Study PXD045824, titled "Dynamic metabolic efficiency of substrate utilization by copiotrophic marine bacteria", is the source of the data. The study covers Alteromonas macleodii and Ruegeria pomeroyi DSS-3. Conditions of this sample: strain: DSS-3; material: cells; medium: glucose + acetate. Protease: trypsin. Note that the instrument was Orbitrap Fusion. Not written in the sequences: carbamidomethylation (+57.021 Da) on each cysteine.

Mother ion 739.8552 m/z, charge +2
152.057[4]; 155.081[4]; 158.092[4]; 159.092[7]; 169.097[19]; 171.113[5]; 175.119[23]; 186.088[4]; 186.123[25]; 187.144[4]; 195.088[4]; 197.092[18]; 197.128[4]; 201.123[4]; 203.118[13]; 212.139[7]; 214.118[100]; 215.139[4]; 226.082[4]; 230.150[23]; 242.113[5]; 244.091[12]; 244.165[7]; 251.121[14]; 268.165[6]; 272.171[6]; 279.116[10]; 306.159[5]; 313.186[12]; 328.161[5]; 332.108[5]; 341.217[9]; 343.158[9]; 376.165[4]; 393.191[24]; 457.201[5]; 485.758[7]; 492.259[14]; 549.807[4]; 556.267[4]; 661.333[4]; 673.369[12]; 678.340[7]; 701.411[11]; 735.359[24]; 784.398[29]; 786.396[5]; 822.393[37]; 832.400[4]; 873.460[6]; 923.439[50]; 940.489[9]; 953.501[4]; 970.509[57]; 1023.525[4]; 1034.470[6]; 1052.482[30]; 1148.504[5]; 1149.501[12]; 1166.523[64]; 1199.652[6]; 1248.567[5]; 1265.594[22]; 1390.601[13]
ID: VNVNETSGWVSMR
Certainty: very strong, 99%
Mods: none
Calculated mass: 1477.6984 Da
Bonds covered: 11 of 12
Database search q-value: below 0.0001
Taxon: Ruegeria pomeroyi
Order not fixed by the main ion series: V1-N2
Matched peaks:
152.057[4] "n/a"; 155.081[4] "n/a"; 158.092[4] "y1-17"; 159.092[7] "Imm-W"; 169.097[19] "n/a"; 171.113[5] "n/a"; 175.119[23] "y1"; 186.088[4] "n/a"; 186.123[25] "a2"; 187.144[4] "n/a"; 195.088[4] "n/a"; 197.092[18] "b2-17"; 197.128[4] "n/a"; 201.123[4] "n/a"; 203.118[13] "n/a"; 212.139[7] "n/a"; 214.118[100] "b2"; 215.139[4] "n/a"; 226.082[4] "internal NE-18"; 230.150[23] "n/a"; 242.113[5] "n/a"; 244.091[12] "internal NE"; 244.165[7] "n/a"; 251.121[14] "n/a"; 268.165[6] "n/a"; 272.171[6] "n/a"; 279.116[10] "n/a"; 306.159[5] "y2"; 313.186[12] "b3"; 328.161[5] "internal NVN"; 332.108[5] "n/a"; 341.217[9] "n/a"; 343.158[9] "internal VNE"; 376.165[4] "y3-17"; 393.191[24] "y3"; 457.201[5] "internal NVNE"; 485.758[7] "n/a"; 492.259[14] "y4"; 549.807[4] "n/a"; 556.267[4] "b5"; 661.333[4] "n/a"; 673.369[12] "n/a"; 678.340[7] "y5"; 701.411[11] "n/a"; 735.359[24] "y6"; 784.398[29] "n/a"; 786.396[5] "n/a"; 822.393[37] "y7"; 832.400[4] "n/a"; 873.460[6] "n/a"; 923.439[50] "y8"; 940.489[9] "n/a"; 953.501[4] "n/a"; 970.509[57] "n/a"; 1023.525[4] "n/a"; 1034.470[6] "y9-18"; 1052.482[30] "y9"; 1148.504[5] "y10-18"; 1149.501[12] "y10-17"; 1166.523[64] "y10"; 1199.652[6] "n/a"; 1248.567[5] "y11-17"; 1265.594[22] "y11"; 1390.601[13] "n/a"